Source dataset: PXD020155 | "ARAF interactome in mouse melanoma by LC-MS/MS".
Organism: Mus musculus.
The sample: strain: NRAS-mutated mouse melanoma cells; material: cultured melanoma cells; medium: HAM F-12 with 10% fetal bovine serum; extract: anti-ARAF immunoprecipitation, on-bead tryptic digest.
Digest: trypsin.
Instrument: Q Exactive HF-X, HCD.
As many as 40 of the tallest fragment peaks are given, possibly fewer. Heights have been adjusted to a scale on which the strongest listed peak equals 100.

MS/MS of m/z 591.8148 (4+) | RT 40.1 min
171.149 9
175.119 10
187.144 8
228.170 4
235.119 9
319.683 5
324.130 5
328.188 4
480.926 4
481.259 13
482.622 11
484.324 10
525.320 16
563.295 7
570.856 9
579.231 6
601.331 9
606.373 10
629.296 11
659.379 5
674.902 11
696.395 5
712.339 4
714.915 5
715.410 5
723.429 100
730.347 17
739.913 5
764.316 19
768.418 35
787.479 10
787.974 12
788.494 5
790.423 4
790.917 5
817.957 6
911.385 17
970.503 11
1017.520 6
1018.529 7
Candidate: RVNSGDTVGSSLLRHPSPELSR
P(correct): 90%
Modified residues: none | Formula: C98H166N34O34 | Matched intensity: 23% | Bonds covered: 8 of 21 | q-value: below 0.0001 | Observed mass: 2363.230 Da | Order not shown by the fragments: R1-D6, S11-H15, P16-S17, P18-S21
Peak labels: 175.119: y1 | 601.331: y5 | 629.296: b6 | 696.395: y12++ | 712.339: b7-H2O | 730.347: b7 | 739.913: y13++ | 768.418: y14++ | 790.423: b15++ | 817.957: y15++